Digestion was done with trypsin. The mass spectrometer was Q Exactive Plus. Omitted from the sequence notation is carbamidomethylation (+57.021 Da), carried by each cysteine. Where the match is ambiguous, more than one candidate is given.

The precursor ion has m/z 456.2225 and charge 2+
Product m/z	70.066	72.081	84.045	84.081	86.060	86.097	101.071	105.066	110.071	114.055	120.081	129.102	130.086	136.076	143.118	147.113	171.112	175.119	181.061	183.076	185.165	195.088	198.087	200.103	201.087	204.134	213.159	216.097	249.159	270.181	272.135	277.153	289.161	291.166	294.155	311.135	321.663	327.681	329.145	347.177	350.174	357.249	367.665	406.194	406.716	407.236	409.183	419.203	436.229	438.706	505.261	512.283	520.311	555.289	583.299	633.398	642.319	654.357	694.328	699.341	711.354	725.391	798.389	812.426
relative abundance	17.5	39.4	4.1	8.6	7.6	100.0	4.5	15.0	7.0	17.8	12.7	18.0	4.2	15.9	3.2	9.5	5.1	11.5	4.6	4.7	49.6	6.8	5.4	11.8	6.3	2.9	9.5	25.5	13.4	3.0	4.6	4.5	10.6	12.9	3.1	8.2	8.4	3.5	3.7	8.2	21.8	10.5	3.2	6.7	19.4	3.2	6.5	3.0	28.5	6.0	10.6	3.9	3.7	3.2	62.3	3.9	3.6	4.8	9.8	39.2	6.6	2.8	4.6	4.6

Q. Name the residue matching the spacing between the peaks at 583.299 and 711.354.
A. The residue matching the gap of 128.055 is glutamine (Q), residue mass 128.059.

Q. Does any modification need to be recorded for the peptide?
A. Yes, list acetylation on the N-terminus.

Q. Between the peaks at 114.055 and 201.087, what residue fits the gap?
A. Difference 87.032, in line with serine (S) (residue mass 87.032).

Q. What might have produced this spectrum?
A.
1. [+42.0106]-ASQFFNR (prob. 0.99)

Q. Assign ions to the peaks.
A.
84.045	imm. Q-NH3
86.060	a1+
101.071	imm. Q
114.055	b1+
120.081	imm. F
175.119	y1+
183.076	b2-H2O+
201.087	b2+
272.135	y2-NH3+
289.161	y2+
311.135	b3-H2O+
329.145	b3+
419.203	y3-NH3+
436.229	y3+
583.299	y4+
694.328	y5-NH3+
711.354	y5+
798.389	y6+

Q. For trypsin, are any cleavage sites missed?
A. There are none.

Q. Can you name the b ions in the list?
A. b1, b2 and b3.

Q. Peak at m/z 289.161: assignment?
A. The signal at m/z 289.161 is annotated y2+: the last 2 residues (NR), charge 1+.

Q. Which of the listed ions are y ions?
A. y1, y2, y3, y4, y5 and y6.